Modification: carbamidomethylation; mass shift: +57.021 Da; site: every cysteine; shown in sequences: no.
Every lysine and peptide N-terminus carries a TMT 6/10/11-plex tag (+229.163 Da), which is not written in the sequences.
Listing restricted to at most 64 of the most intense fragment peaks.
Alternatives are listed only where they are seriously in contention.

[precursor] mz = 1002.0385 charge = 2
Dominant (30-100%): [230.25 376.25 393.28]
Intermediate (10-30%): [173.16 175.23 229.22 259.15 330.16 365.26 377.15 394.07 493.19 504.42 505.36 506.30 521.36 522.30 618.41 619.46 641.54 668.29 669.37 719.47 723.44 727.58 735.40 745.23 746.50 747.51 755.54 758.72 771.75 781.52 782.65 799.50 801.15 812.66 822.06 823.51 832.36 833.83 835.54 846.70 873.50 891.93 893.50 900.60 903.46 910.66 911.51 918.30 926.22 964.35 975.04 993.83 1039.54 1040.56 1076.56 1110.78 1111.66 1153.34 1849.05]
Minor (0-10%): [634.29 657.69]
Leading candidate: YQFIEEAFQNQK
Conf.: 0.50
Other contenders: YQFLEEAFQNQK [0.50]
The I/L forms fit the peaks equally well.
Precursor neutral mass: 2002.062 Da
What each peak is for the leading candidate: 365.26 a1, 376.25 y1, 377.15 y1+i, 393.28 b1, 493.19 a2, 504.42 y2, 521.36 b2, 618.41 y3, 668.29 b3 or y9^2, 746.50 y4, 781.52 b4, 782.65 b4+i, 893.50 y5 or b5-NH3, 910.66 b5, 1039.54 b6, 1076.56 y7-NH3

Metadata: The sample was obtained from Homo sapiens. Digestion protease: trypsin. MS instrument: Orbitrap Fusion | fragmentation: HCD. Fragment m/z values are accurate only to about 0.5.